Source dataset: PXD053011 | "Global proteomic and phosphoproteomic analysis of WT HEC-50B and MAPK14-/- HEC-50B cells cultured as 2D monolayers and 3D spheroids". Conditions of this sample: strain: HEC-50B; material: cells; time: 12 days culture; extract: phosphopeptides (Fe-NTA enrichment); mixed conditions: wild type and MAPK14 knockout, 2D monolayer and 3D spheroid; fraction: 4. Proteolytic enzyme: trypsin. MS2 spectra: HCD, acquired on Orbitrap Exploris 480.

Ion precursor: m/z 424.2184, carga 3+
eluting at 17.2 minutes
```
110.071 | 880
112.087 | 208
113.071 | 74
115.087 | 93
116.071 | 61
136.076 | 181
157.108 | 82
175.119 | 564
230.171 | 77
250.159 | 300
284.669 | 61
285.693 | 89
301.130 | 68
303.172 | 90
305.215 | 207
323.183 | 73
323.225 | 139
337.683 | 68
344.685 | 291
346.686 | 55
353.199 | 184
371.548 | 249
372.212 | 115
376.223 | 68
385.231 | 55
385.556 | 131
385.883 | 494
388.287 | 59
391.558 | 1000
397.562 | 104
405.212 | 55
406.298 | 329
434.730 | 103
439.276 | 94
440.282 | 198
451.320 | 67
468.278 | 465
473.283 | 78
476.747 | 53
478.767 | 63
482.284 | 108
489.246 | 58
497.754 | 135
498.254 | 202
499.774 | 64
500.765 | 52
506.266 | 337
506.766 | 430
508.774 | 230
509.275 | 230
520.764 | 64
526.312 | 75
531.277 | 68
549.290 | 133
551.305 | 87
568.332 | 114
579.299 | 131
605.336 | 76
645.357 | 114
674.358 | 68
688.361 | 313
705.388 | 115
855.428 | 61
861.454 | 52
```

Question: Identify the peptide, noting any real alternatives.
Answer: [TMTpro]-YHS[Phospho]PARR (high)

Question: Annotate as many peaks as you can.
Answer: H immonium = 110.071, R-NH3 immonium = 112.087, Y immonium = 136.076, y1-H2O = 157.108, y1 = 175.119, y4 2+ = 250.159, y5-H3PO4 2+ = 284.669, b2 2+ = 303.172, cleaved tag = 305.215, b3-H3PO4 2+ = 337.683, y6-H3PO4 2+ = 353.199, y3-NH3 = 385.231, parent-H3PO4 3+ = 391.558, a1 = 440.282, b1 = 468.278, y4-NH3 = 482.284, b6-H3PO4 2+ = 499.774, y5-H3PO4 = 568.332, b2 = 605.336, b3-H3PO4 = 674.358, y6-H3PO4 = 705.388

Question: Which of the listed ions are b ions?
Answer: b1 and b2.

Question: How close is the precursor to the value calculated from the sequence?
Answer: Calculated m/z 424.2174 implies an error of +2.3 ppm.

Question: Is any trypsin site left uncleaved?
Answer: Missed cleavage count: 1; located after R6.